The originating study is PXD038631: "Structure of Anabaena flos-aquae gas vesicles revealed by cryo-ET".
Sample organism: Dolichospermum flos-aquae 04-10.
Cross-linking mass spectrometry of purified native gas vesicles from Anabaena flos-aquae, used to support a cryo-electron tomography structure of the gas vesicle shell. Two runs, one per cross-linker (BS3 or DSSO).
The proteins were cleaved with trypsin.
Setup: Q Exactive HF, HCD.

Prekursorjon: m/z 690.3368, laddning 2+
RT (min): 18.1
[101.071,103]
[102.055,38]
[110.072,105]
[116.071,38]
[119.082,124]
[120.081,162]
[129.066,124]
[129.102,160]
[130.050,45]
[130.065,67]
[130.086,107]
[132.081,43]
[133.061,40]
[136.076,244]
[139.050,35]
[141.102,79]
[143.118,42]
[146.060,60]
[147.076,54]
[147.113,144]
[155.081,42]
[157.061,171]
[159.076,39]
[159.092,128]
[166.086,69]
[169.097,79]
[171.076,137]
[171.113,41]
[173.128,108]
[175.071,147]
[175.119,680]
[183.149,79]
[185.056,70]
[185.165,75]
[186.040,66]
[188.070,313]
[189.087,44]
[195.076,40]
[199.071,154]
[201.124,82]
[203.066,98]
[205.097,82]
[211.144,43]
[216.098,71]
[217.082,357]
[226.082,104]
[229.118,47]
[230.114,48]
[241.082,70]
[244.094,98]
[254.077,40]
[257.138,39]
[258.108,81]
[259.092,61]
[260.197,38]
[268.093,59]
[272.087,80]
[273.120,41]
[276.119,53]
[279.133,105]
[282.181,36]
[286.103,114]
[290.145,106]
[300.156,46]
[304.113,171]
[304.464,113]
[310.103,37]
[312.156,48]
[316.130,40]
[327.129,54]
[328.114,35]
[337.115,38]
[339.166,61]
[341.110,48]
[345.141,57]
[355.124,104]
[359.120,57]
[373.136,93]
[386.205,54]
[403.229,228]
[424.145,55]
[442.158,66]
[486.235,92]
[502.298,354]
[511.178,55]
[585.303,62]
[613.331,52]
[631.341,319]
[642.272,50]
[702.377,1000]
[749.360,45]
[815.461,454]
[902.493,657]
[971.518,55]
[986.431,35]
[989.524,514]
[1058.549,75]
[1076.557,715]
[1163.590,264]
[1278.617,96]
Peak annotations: 175.12 = y1, 290.15 = y2, 403.23 = y3, 502.30 = y4, 631.34 = y5, 702.38 = y6, 815.46 = y7, 902.49 = y8, 989.52 = y9, 1076.56 = y10, 1163.59 = y11, 1278.62 = y12, 217.08 = b2, 304.11 = b3, 273.12 = y2-NH3, 386.21 = y3-NH3, 613.33 = y5-H2O, 971.52 = y9-H2O, 1058.55 = y10-H2O, 199.07 = b2-H2O, 286.10 = b3-H2O, 373.14 = b4-H2O, 189.09 = a2, 276.12 = a3, 147.08 = internal SS-CO, 157.06 = internal SS-H2O, 173.13 = internal SL-CO, 175.07 = internal SS, 185.06 = internal N(+0.98)S-H2O, 201.12 = internal SL, 203.07 = internal N(+0.98)S, 229.12 = internal EV, 300.16 = internal AEV, 102.06 = immonium E
Proposed sequence: TN(+0.98)SSSSLAEVIDR
Chance of being right: 99%
Monoisotopic mass: 1378.6576 Da; Backbone bonds with an ion: 12 of 12; Order not fixed by the main ion series: none